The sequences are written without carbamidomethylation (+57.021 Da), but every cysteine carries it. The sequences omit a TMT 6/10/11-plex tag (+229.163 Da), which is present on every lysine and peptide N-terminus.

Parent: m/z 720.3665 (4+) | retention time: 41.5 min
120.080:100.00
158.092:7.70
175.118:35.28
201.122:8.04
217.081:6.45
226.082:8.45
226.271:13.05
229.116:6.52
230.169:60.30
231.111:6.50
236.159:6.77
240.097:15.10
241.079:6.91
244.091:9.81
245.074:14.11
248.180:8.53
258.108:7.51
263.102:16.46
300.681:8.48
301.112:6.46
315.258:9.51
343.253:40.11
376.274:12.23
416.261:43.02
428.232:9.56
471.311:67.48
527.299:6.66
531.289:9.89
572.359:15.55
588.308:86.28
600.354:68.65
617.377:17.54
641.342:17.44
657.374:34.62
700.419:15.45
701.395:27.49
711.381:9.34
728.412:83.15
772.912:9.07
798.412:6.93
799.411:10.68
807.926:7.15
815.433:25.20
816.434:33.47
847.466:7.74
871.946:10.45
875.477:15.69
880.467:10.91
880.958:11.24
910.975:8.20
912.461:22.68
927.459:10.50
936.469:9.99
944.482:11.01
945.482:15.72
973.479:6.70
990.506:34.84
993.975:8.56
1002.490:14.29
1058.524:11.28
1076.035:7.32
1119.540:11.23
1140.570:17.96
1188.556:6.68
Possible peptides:
  LQEQFDEQSKENENIGDQLR (99%)
Chemical formula: C116[13C]8H198N32[15N]2O44 | Precursor mass error: -4.9 ppm | Intensity explained: 80% | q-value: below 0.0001 | Taxon: Homo sapiens | Precursor neutral mass: 2877.437 Da | Order not shown by the fragments: K10-E11, Q18-L19
Ions assigned: 120.080 -> F immonium | 158.092 -> y1-NH3 | 175.118 -> y1 | 217.081 -> DE-CO internal | 226.082 -> EN-H2O internal | 230.169 -> whole tag | 240.097 -> QE-H2O internal | 244.091 -> EN internal | 245.074 -> DE internal | 258.108 -> QE internal | 263.102 -> FD internal | 301.112 -> GDQ internal | 315.258 -> a1 | 343.253 -> b1 | 416.261 -> y3 | 471.311 -> b2 | 531.289 -> y4 | 572.359 -> a3 | 588.308 -> y5 | 600.354 -> b3 | 700.419 -> a4 | 701.395 -> y6 | 711.381 -> b4-NH3 | 728.412 -> b4 | 772.912 -> y11 2+ | 798.412 -> y7-NH3 | 807.926 -> y12-NH3 2+ | 815.433 -> y7 | 816.434 -> y12 2+ | 871.946 -> y13-NH3 2+ | 875.477 -> b5 | 880.467 -> y13 2+ | 910.975 -> b11 2+ | 927.459 -> y8-NH3 | 936.469 -> y14-NH3 2+ | 944.482 -> y8 | 973.479 -> b6-NH3 | 990.506 -> b6 | 993.975 -> y15-NH3 2+ | 1002.490 -> y15 2+ | 1058.524 -> y9 | 1076.035 -> y16 2+ | 1119.540 -> b7

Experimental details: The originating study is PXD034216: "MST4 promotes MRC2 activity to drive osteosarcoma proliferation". The sample comes from Homo sapiens. Conditions of this sample: strain: SaOS-2; material: osteosarcoma cells; tmt mix: MST4 overexpression and empty vector control, three replicates each. Proteolysis: trypsin. Instrument and fragmentation method: Orbitrap Fusion, HCD.